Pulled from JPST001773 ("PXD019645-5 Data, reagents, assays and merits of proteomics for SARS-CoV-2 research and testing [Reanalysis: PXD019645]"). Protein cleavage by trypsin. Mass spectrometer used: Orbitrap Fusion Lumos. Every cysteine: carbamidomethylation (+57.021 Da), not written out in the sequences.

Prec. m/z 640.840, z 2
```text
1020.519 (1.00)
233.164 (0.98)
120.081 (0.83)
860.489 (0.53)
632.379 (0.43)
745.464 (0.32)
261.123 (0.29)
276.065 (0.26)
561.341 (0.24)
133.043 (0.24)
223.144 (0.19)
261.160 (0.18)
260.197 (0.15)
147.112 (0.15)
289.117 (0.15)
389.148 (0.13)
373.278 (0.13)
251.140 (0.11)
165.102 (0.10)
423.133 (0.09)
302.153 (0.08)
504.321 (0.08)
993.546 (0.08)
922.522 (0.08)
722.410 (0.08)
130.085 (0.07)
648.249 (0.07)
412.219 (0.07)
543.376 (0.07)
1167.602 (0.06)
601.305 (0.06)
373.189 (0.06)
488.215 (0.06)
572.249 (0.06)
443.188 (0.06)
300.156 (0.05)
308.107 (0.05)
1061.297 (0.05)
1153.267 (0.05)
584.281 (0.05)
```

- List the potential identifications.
  1) LFCDIAGMLLK: 0.99

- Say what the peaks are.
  [(120.08, "imm(F)"), (130.09, "y1-NH3"), (133.04, "imm(C(cam))"), (147.11, "y1"), (233.16, "a2"), (260.20, "y2"), (261.16, "b2"), (276.07, "int(CD)"), (300.16, "int(DIA)"), (302.15, "int(GML)"), (308.11, "int(FC)"), (373.19, "int(IAGM)"), (373.28, "y3"), (389.15, "int(CDI)"), (423.13, "int(FCD)"), (504.32, "y4"), (561.34, "y5"), (632.38, "y6"), (745.46, "y7"), (860.49, "y8"), (1020.52, "y9")]

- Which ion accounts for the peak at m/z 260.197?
  The ion y2 gives the peak at m/z 260.197; it corresponds to the last 2 residues (LK), charge 1+.

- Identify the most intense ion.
  m/z 1020.519 represents y9, namely the last 9 residues (CDIAGMLLK), charge 1+.